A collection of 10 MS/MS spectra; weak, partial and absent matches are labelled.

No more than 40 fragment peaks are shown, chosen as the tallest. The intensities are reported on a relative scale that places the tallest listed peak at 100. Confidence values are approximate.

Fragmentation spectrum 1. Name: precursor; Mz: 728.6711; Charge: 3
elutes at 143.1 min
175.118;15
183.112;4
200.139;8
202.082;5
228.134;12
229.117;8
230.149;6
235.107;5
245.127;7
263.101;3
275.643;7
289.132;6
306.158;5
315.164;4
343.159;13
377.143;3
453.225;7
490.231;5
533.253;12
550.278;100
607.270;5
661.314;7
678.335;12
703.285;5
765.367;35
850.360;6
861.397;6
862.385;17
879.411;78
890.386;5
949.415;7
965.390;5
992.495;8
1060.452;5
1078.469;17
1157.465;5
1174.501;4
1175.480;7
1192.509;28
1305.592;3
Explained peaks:
- 175.118: y1+
- 306.158: y2+
- 453.225: y3+
- 550.278: y4+
- 275.643: y4++
- 678.335: y5+
- 765.367: y6+
- 879.411: y7+
- 992.495: y8+
- 228.134: b3+
- 343.159: b4+
- 490.231: b5+
- 949.415: b9+
- 1078.469: b10+
- 1192.509: b11+
- 1305.592: b12+
- 289.132: y2-NH3+
- 533.253: y4-NH3+
- 661.314: y5-NH3+
- 861.397: y7-H2O+
- 862.385: y7-NH3+
- 1060.452: b10-H2O+
- 1174.501: b11-H2O+
- 1175.480: b11-NH3+
- 200.139: a3+
- 315.164: a4+
- 202.082: NS internal
- 229.117: LD internal
- 230.149: TK internal
- 235.107: DF-CO internal
- 245.127: PF internal
- 263.101: DF internal
Hits:
- GGLDFTKDDENINSQPFMR, 99%
Modifications: none
Molecular formula: C93H142N26O33S
Error: -1.8 ppm
Backbone bonds with an ion: 13 of 18

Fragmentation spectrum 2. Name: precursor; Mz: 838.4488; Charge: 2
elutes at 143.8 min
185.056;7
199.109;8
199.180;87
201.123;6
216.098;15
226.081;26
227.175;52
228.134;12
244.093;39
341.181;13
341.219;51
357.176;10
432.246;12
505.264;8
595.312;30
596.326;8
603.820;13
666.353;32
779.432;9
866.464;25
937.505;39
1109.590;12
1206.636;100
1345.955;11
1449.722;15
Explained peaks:
- 432.246: y4+
- 595.312: y5+
- 666.353: y6+
- 779.432: y7+
- 866.464: y8+
- 937.505: y9+
- 1109.590: y11+
- 1206.636: y12+
- 603.820: y12++
- 1449.722: y14+
- 227.175: b2+
- 341.219: b3+
- 199.180: a2+
- 199.109: PT internal
- 201.123: SL internal
- 216.098: NE-CO internal
- 226.081: NE-H2O internal
- 228.134: IN internal
- 244.093: NE internal
- 341.181: PTAA internal
- 357.176: INE internal
Hits:
- IINEPTAASLAYGLDK, 99%
Modifications: none
Molecular formula: C75H122N18O25
Error: +0.1 ppm
Backbone bonds with an ion: 10 of 15

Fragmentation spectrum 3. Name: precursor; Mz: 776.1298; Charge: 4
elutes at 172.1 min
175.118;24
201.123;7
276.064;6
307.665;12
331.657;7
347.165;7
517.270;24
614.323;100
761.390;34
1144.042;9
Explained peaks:
- 175.118: y1+
- 347.165: y3+
- 517.270: y5+
- 614.323: y6+
- 307.665: y6++
- 761.390: y7+
- 276.064: b2+
- 201.123: LS internal
Hits:
- C(+57.02)DVDIRKDLYSNIVLSGGSTM(+15.99)FPGIGDR, 60%

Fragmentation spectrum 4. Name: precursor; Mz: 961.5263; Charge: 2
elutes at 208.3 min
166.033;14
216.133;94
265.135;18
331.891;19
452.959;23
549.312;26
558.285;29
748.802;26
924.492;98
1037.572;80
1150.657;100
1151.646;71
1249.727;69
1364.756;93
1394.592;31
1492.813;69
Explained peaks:
- 549.312: y4+
- 924.492: y7+
- 1037.572: y8+
- 1150.657: y9+
- 1249.727: y10+
- 1364.756: y11+
- 1492.813: y12+
- 558.285: b5+
- 216.133: SK internal
Hits:
- DVSKQDVLLFIDNIFR, 90%
Modifications: none
Molecular formula: C88H140N22O26
Error: +3.7 ppm
Backbone bonds with an ion: 7 of 15

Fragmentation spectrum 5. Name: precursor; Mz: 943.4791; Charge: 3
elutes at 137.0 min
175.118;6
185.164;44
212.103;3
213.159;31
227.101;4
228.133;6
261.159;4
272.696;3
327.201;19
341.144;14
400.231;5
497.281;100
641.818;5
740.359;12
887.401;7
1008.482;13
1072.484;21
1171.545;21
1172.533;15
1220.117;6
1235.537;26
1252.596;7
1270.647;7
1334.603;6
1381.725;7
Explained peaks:
- 175.118: y1+
- 400.231: y4+
- 497.281: y5+
- 740.359: y7+
- 887.401: y8+
- 1072.484: y10+
- 1235.537: y11+
- 1334.603: y12+
- 213.159: b2+
- 327.201: b3+
- 1381.725: b13+
- 1008.482: y10-CH4SO+
- 1171.545: y11-CH4SO+
- 185.164: a2+
- 212.103: NP internal
- 227.101: PE internal
- 228.133: IN internal
- 341.144: NPE internal
Hits:
- VINPENLSESKVALVYGQM(+15.99)NEPPGAR, 90%
Modifications: oxidation on M19
Molecular formula: C122H198N34O41S
Error: -0.7 ppm
Backbone bonds with an ion: 11 of 25

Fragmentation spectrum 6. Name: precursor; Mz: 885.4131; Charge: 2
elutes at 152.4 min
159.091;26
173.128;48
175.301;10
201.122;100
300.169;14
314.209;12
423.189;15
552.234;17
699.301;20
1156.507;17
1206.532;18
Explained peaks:
- 423.189: y3+
- 552.234: y4+
- 699.301: y5+
- 1156.507: y10+
- 201.122: b2+
- 314.209: b3+
- 173.128: a2+
- 300.169: IW internal
- 159.091: immonium W
Hits:
- TVIWNGPM(+15.99)GVFEM(+15.99)EK, 90%
Modifications: oxidation on M8 and oxidation on M13
Molecular formula: C79H120N18O24S2
Error: -2.7 ppm
Backbone bonds with an ion: 6 of 14

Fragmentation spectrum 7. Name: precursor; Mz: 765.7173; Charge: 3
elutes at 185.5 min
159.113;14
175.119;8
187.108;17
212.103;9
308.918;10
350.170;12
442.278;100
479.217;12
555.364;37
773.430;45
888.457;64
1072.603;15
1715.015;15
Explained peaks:
- 175.119: y1+
- 442.278: y4+
- 555.364: y5+
- 773.430: y7+
- 888.457: y8+
- 1072.603: y10+
- 187.108: b2+
- 350.170: b3+
- 479.217: b4+
- 159.113: a2+
Hits:
- SVYEPM(+15.99)QTGITAIDSMIPIGR, 90%
Modifications: oxidation on M6
Molecular formula: C99H163N25O33S2
Error: +0.6 ppm
Backbone bonds with an ion: 9 of 20

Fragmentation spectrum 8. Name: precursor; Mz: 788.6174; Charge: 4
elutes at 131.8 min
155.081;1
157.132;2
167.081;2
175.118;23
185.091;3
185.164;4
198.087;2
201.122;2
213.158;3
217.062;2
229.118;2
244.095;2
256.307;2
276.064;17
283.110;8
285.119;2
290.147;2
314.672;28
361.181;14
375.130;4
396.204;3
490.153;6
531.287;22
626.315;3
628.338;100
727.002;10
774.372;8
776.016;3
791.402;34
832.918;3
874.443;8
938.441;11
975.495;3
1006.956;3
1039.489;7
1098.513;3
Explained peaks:
- 175.118: y1+
- 290.147: y2+
- 361.181: y3+
- 531.287: y5+
- 628.338: y6+
- 314.672: y6++
- 791.402: y7+
- 396.204: y7++
- 938.441: y8+
- 1039.489: y9+
- 276.064: b2+
- 375.130: b3+
- 490.153: b4+
- 774.372: y7-NH3+
- 874.443: y8-CH4SO+
- 1098.513: b9-NH3+
- 155.081: PG internal
- 201.122: TV internal
- 229.118: DI internal
Hits:
- C(+57.02)DVDIRKDLYANTVM(+15.99)SGGTTM(+15.99)YPGIADR, 90%
Modifications: carbamidomethylation on C1, oxidation on M15 and oxidation on M21
Molecular formula: C131H211N37O47S3
Error: -0.5 ppm
Backbone bonds with an ion: 11 of 27

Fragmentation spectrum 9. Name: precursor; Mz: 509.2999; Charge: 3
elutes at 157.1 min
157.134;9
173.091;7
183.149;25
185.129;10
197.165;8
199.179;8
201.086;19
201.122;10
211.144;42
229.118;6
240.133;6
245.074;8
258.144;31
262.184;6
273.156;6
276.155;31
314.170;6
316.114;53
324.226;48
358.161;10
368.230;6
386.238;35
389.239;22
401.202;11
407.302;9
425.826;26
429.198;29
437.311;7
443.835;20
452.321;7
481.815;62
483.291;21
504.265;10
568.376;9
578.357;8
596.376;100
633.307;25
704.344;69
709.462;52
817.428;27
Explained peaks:
- 276.155: y2+
- 389.239: y3+
- 504.265: y4+
- 633.307: y5+
- 704.344: y6+
- 817.428: y7+
- 273.156: b3+
- 483.291: b5+
- 596.376: b6+
- 709.462: b7+
- 258.144: y2-H2O+
- 157.134: LA-CO internal
- 173.091: AE-CO internal
- 183.149: PL-CO internal
- 185.129: LA internal
- 201.086: AE internal
- 201.122: DI-CO internal
- 211.144: PL internal
- 229.118: DI internal
- 245.074: ED internal
- 314.170: LAE internal
- 316.114: AED internal
- 324.226: PLL internal
- 358.161: EDI internal
- 429.198: LAED internal
- 437.311: PLLI internal
- 452.321: KPLL internal
Hits:
- SGKPLLILAEDIEK, 99%
Modifications: none
Molecular formula: C69H120N16O22
Error: +1.0 ppm
Backbone bonds with an ion: 9 of 13

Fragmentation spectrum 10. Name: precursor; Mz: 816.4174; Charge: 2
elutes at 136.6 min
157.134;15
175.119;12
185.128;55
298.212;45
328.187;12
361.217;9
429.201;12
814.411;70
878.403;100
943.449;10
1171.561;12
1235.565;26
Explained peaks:
- 175.119: y1+
- 361.217: y3+
- 878.403: y8+
- 1235.565: y11+
- 185.128: b2+
- 298.212: b3+
- 814.411: y8-CH4SO+
- 943.449: y9-CH4SO+
- 1171.561: y11-CH4SO+
- 157.134: a2+
- 328.187: LVD internal
Hits:
- AILVDLEPGTM(+15.99)DSVR, 90%
Modifications: oxidation on M11
Molecular formula: C69H118N18O25S
Error: -2.1 ppm
Backbone bonds with an ion: 6 of 14

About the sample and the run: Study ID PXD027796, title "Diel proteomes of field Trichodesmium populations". Field populations of the nitrogen-fixing cyanobacterium Trichodesmium were sampled over a diel cycle in the subtropical Atlantic to follow day-night oscillations of the proteome. Colonies were collected in biological triplicate at several time points, and the study asks how photosynthesis and nitrogen fixation can occur together during the day. Proteins were cut into peptides with trypsin. Measurements were performed with Q Exactive HF as the instrument.